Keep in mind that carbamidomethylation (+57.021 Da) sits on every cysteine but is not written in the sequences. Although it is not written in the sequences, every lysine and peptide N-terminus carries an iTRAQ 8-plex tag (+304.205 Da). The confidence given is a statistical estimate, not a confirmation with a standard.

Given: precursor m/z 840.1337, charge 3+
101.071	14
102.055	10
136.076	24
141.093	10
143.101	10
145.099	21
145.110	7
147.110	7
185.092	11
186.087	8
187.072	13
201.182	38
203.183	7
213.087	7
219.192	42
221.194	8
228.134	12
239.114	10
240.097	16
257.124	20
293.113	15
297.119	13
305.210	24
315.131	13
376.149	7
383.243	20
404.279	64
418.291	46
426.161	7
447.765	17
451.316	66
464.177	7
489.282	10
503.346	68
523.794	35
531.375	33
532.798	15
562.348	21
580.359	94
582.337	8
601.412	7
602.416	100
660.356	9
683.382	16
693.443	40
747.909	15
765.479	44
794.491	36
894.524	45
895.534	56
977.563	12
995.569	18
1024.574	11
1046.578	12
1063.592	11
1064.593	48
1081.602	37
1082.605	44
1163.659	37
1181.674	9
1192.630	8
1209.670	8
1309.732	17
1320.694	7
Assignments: y1 +K 451.316, y2 +E 580.359, y3 +I 693.443, y4 +T 794.491, y5 +T 895.534, y6 +E 1024.574, y7 +G 1081.602, y8 +Q 1209.670, b1 +V 404.279, b2 +V 503.346, b3 +V 602.416, b4 +Y 765.479, b5 +E 894.524, b6 +T 995.569, b7 +S 1082.605, b8 +V 1181.674, b9 +Q 1309.732, y2-H2O 562.348, y7-H2O 1063.592, y7-NH3(2+) 532.798, y8-NH3 1192.630, y9-NH3 1320.694, y9-H2O(2+) 660.356, b6-H2O 977.563, b7-H2O 1064.593, b8-H2O 1163.659, internal-QG 186.087, internal-GE 187.072, internal-VQ 228.134, internal-QQ 257.124, internal-YE 293.113, internal-QGE-H2O 297.119, internal-QGE 315.131, Imm-Q 101.071, Imm-E 102.055, Imm-Y 136.076, cleaved tag 305.210
Leading candidate: VVVYETSVQQGETTIEK
Chance of being right: 99%
Next best: none
Elemental formula: C97[13C]14H184N26[15N]2O37
Calculated mass: 2517.3788 Da
Explained intensity: 71%
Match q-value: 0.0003
Protein: Integrin alpha 4 (C7M84_016825, A0A3R7SKY0)
Location: 380-396
Observed mass: 2517.379 Da
Order taken from the database: none

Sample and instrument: Origin (species): Penaeus vannamei. Sample details: material: hepatopancreas; treatment: white spot syndrome virus infection; time: 12 h post infection. Protein cleavage by trypsin. Spectra were acquired on Q Exactive HF.